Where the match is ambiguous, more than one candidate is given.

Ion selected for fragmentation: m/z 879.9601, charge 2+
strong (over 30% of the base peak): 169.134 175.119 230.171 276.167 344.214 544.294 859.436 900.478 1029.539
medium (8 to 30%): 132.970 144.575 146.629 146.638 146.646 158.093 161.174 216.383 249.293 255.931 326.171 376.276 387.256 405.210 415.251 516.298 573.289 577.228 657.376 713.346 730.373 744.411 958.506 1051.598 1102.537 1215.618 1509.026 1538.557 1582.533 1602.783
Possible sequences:
* (tmt)-NAEISDVAPVEETR | 0.99
Chemical formula: C71[13C]4H124N19[15N]O28
Theoretical neutral mass: 1757.8998 Da
Precursor error: +3.3 ppm
Explained intensity: 76%
Backbone bonds with an ion: 11 of 13
From protein: Guanine nucleotide-binding protein-like 3 (Gnl3, Q8CI11)
Position in protein: 489-502
Species: Mus musculus
Observed mass: 1757.906 Da
Order not shown by the fragments: P9-E11
Identified fragments: y1-NH3 = 158.093, y1 = 175.119, tag ion = 230.171, y2 = 276.167, internal PVE = 326.171, b1 = 344.214, a2 = 387.256, y3 = 405.210, b2 = 415.251, a3 = 516.298, b3 = 544.294, b4 = 657.376, y6-NH3 = 713.346, y6 = 730.373, b5 = 744.411, b6 = 859.436, y8 = 900.478, b7 = 958.506, b8 = 1029.539, y10 = 1102.537, y11 = 1215.618

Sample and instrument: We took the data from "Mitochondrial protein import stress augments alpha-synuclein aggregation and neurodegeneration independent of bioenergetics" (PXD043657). Sample species: Mus musculus. Experimental condition: material: spinal cord, Triton X-100 insoluble fraction; extract: 0.5% Triton X-100 insoluble fraction. Proteins were digested with trypsin. Which instrument? Orbitrap Fusion Lumos.